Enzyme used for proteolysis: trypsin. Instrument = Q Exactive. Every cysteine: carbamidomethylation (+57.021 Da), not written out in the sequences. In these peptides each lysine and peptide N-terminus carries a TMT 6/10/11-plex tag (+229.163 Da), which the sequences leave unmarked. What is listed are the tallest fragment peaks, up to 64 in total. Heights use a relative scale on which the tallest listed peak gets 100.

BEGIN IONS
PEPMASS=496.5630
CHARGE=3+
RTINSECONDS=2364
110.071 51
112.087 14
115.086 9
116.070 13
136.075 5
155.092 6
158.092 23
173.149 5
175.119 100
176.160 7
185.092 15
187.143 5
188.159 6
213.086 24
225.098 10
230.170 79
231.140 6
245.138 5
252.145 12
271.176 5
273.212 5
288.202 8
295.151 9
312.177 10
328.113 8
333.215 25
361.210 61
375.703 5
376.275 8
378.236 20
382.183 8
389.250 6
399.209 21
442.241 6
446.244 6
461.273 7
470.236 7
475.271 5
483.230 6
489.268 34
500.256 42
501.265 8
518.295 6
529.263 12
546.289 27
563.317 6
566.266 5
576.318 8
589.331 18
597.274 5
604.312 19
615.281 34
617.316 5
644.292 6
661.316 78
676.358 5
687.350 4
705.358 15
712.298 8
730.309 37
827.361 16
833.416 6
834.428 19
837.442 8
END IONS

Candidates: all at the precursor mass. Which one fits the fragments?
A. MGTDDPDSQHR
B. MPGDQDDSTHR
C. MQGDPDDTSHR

The answer is C. Tally of matched b and y ions: 3 for A, 6 for B and 11 for C.

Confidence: 99%
Ion assignments:
175.119 → y1
230.170 → intact tag
661.316 → b4
361.210 → b1
110.071 → immonium H
500.256 → y4
730.309 → y6
615.281 → y5
489.268 → b2
546.289 → b3
333.215 → a1
213.086 → internal-DP
158.092 → y1-NH3
399.209 → y3
827.361 → y7
185.092 → internal-DP-CO
112.087 → immonium R-NH3
529.263 → b3-NH3
312.177 → y2
225.098 → internal-SH
295.151 → y2-NH3
712.298 → y6-H2O
328.113 → internal-DPD
382.183 → y3-NH3
461.273 → a2
483.230 → y4-NH3
644.292 → b4-NH3
518.295 → a3
597.274 → y5-H2O
Likely co-fragmented peptide: STGETIR (2+, m/z 496.78): y2 288.202, y3 389.250, b3 475.271, b4 604.312, y6 676.358, b5 705.358